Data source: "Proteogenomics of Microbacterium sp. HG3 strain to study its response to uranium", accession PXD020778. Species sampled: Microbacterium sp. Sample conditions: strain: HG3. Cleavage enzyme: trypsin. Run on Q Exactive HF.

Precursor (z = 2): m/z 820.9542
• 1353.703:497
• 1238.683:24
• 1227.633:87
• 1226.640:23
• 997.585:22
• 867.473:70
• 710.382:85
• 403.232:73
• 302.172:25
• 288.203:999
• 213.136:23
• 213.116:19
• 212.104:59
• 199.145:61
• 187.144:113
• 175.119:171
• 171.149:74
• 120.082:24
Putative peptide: TLSLNDLPLRDDLR (prob. 90%)
Elemental formula: C70H121N21O24; Backbone bonds with an ion: 6 of 13; Neutral mass: 1639.894 Da; Residues the ladder does not order: T1-S3, N5-D6, L7-D11
Fragment assignments: 175.12 -> y1; 187.14 -> a2; 288.20 -> y2; 302.17 -> b3; 403.23 -> y3; 710.38 -> internal PLRDDL; 867.47 -> y7-NH3; 997.59 -> y8; 1226.64 -> y10; 1238.68 -> b11; 1353.70 -> b12